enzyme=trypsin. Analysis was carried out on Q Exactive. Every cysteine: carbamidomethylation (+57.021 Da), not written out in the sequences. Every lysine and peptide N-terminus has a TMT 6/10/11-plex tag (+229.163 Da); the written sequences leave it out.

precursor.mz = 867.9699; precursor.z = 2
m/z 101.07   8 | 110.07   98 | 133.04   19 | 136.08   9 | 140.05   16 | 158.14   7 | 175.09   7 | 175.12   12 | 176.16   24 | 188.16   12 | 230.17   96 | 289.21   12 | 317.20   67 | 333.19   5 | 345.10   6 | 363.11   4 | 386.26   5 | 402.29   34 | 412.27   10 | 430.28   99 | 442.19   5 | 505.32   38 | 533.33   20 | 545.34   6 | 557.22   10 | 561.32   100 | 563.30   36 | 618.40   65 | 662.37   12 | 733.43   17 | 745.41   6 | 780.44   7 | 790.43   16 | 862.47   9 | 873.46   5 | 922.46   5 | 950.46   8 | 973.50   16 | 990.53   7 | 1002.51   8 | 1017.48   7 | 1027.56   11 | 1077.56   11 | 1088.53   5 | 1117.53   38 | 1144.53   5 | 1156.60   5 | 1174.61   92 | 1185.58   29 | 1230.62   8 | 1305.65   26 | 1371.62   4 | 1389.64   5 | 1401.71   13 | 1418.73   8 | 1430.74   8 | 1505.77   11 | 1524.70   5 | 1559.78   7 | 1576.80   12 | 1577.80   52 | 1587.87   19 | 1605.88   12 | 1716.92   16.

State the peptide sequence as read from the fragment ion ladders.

The precursor at m/z 867.9699 with charge 2+ has a neutral mass of 1733.925 Da.

In the y series, reading runs from the C-terminus and begins at water plus a proton (19.018):
y2 505.32: +486.30 = possibly E + K(+229.16)
y3 618.40: +113.08 = L/I
y4 733.43: +115.03 = D
y5 862.47: +129.04 = E
y6 990.53: +128.06 = Q
y7 1077.56: +87.03 = S
y8 1174.61: +97.05 = P
y9 1305.65: +131.04 = M
y10 1418.73: +113.08 = L/I
Subtract the last y ion from the whole peptide (MH+): 316.20 = S with the terminal +229.16

The b ladder begins at 1.007 (a proton) and is read from the N-terminus:
b1 317.20: +316.19 = S with the terminal +229.16
b2 430.28: +113.08 = L/I
b3 561.32: +131.04 = M
b5 745.41: +184.09 = possibly P + S
b6 873.46: +128.05 = Q
b7 1002.51: +129.05 = E
b8 1117.53: +115.02 = D
b9 1230.62: +113.09 = L/I
b10 1587.87: +357.25 = K(+229.16)
Remaining mass between the last b ion and MH+ - H2O: 129.05 = E

Result: SIMPSQEDIKE, 1733.928 Da (calculated). The steps do not tell L from I, so the letters chosen there are not shown by the ladders.

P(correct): 0.99
Labelled peaks: 505.32 (y2), 618.40 (y3), 733.43 (y4), 862.47 (y5), 990.53 (y6), 1077.56 (y7), 1174.61 (y8), 1305.65 (y9), 1418.73 (y10), 317.20 (b1), 430.28 (b2), 561.32 (b3), 745.41 (b5), 873.46 (b6), 1002.51 (b7), 1117.53 (b8), 1230.62 (b9), 1587.87 (b10), 973.50 (y6-NH3), 1156.60 (y8-H2O), 1401.71 (y10-NH3), 412.27 (b2-H2O), 289.21 (a1), 402.29 (a2), 533.33 (a3), 442.19 (internal PSQE), 557.22 (internal PSQED), 101.07 (imm(Q)), 230.17 (tag ion)